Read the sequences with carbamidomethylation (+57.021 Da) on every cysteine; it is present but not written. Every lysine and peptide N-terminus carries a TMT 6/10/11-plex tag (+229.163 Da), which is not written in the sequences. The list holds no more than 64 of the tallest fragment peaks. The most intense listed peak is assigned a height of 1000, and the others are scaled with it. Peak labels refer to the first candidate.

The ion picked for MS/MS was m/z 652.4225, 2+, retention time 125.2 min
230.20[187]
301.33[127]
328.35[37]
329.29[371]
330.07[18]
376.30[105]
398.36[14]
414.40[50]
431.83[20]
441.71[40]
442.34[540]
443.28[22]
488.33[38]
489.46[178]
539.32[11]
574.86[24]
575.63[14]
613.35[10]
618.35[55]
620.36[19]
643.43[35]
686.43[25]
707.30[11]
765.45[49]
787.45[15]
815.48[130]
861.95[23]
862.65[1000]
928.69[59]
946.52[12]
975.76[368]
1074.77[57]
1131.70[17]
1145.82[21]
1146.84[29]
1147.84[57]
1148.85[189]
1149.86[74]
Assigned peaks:
y5 862.65
b2 442.34
b1 329.29
y6 975.76
y2 489.46
b5 815.48
a1 301.33
y1 376.30
b6 928.69
y3 618.35
a2 414.40
y4 765.45
y6 2+ 488.33
p-H2O 2+ 643.43
b4 686.43
b2 isotope 443.28
Peptide candidates:
  VLPFELK - confident, 99%
PTMs: only the fixed ones | Mass error: -1.0 ppm | Intensity explained: 78% | Source protein: 26S proteasome non-ATPase regulatory subunit 12 (PAPYR_10374, A0ABQ8U633) | Residues: 84-90 | Protein's organism: Paratrimastix pyriformis | Measured neutral mass: 1302.830 Da

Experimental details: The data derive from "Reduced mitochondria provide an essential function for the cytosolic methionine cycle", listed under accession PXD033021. Taxon: Paratrimastix pyriformis. Experimental condition: material: cells; tmt channels: differential centrifugation subcellular fractions (LOPIT). The digestion used trypsin. Spectra were recorded on Orbitrap Fusion using CID fragmentation. Expect fragment mass errors of up to 0.5 m/z.